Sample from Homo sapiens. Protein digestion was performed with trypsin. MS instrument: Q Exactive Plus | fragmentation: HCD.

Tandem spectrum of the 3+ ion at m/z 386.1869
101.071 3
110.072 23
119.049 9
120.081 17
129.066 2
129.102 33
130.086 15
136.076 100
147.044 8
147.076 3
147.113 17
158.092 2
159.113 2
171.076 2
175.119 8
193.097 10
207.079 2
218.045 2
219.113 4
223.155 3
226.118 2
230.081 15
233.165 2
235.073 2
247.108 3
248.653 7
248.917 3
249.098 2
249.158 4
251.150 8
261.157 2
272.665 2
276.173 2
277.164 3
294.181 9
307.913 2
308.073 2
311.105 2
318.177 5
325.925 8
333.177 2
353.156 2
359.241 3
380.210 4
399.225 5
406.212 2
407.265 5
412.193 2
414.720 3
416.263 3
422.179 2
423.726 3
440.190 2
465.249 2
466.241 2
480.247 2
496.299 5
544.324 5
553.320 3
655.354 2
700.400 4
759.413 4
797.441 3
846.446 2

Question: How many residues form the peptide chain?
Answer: A total of 9 residues.

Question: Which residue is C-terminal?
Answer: That is lysine (K).

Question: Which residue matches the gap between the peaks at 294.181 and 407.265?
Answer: Measured gap 113.084 versus residue mass 113.084: a match to leucine or isoleucine (L/I).

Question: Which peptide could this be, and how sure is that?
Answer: YM(ox)SSQHLFK (0.99)

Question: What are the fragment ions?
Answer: 101.071 -> immonium Q, 110.072 -> immonium H, 120.081 -> immonium F, 129.102 -> y1-H2O, 130.086 -> y1-NH3, 136.076 -> immonium Y, 147.113 -> y1, 207.079 -> internal M(ox)S-CO, 223.155 -> internal HL-CO, 235.073 -> internal M(ox)S, 247.108 -> b2-CH4SO, 251.150 -> internal HL, 272.665 -> y4++, 276.173 -> y2-H2O, 294.181 -> y2, 311.105 -> b2, 353.156 -> internal SQH, 380.210 -> y6++, 407.265 -> y3, 414.720 -> y7-H2O++, 423.726 -> y7++, 440.190 -> internal SSQH, 466.241 -> internal SQHL, 544.324 -> y4, 655.354 -> y5-NH3, 759.413 -> y6, 846.446 -> y7